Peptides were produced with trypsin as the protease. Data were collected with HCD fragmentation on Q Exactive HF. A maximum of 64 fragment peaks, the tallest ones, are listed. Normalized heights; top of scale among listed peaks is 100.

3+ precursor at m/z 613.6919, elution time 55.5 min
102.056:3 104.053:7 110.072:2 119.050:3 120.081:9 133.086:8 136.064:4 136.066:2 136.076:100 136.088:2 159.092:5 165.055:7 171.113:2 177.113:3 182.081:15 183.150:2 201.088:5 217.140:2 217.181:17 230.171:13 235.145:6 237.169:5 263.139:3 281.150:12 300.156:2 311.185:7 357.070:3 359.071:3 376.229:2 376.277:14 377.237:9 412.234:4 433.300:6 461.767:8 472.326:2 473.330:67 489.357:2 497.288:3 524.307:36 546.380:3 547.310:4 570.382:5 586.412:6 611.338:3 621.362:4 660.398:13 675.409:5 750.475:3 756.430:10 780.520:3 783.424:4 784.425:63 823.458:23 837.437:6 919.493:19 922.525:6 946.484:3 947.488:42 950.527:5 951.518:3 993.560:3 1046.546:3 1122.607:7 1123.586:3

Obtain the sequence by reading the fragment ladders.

Precursor neutral mass is 1838.054 Da (m/z 613.6919, charge state 3+).

y series | from C-terminus | start H2O + H+ (19.018):
y1 376.277: +357.259 = K(+229.16)
y2 473.330: +97.053 = P
y3 586.412: +113.082 = L/I
The last y ion falls 1252.65 short of MH+, which corresponds to an unassigned stretch

b ions: N-terminus first, starting mass one proton (1.007):
b ion 547.310: +546.303 = a gap that may be M + W, after taking off the terminal +229.16 (this step gives no order)
b ion 660.398: +113.088 = L/I
b ion 823.458: +163.060 = Y
b ion 922.525: +99.067 = V
b ion 993.560: +71.035 = A
b ion 1122.607: +129.047 = E

Across the two ladders, b 1122.607 to the complement of y 586.412: 131.05 = M

Putting the steps together: [546.303]LYVAEMLPK[+229.1629]. This is not a full sequence. L is written for L/I.

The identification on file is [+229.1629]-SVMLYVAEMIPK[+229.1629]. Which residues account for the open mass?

546.303: [+229.1629]-SVM, 546.304 by calculation
Peptide mass: 1838.045 Da (calculated).

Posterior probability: 0.99
Assignments: {"136.076": "immonium Y", "473.330": "y2", "823.458": "b5", "376.277": "y1", "660.398": "b4", "230.171": "whole tag", "1122.607": "b8", "104.053": "immonium M", "922.525": "b6", "586.412": "y3", "237.169": "y2 2+", "547.310": "b3", "102.056": "immonium E", "993.560": "b7", "300.156": "internal VAE"}